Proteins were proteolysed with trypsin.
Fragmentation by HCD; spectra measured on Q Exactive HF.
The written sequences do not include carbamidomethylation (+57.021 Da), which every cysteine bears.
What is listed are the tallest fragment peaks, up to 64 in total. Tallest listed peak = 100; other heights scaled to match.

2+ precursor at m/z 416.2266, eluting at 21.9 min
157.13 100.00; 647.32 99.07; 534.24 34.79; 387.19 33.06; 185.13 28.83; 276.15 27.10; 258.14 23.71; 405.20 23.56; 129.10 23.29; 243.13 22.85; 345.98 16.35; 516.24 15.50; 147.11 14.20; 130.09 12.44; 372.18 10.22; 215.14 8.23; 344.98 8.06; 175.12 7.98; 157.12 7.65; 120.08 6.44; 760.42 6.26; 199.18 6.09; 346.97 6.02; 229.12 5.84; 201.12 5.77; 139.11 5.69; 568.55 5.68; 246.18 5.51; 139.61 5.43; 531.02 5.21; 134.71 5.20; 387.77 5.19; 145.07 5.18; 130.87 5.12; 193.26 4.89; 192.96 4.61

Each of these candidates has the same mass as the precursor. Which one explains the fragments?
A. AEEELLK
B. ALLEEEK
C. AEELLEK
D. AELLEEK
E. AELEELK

Option B: ALLEEEK. The b and y ions that match come to 2 for A, 6 for B, 3 for C, 4 for D and 2 for E.

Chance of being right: 0.99
Peak labels:
147.11	y1
276.15	y2
405.20	y3
534.24	y4
647.32	y5
185.13	b2
129.10	y1-H2O
130.09	y1-NH3
258.14	y2-H2O
387.19	y3-H2O
516.24	y4-H2O
157.13	a2
215.14	int. LE-CO
243.13	int. LE
372.18	int. LEE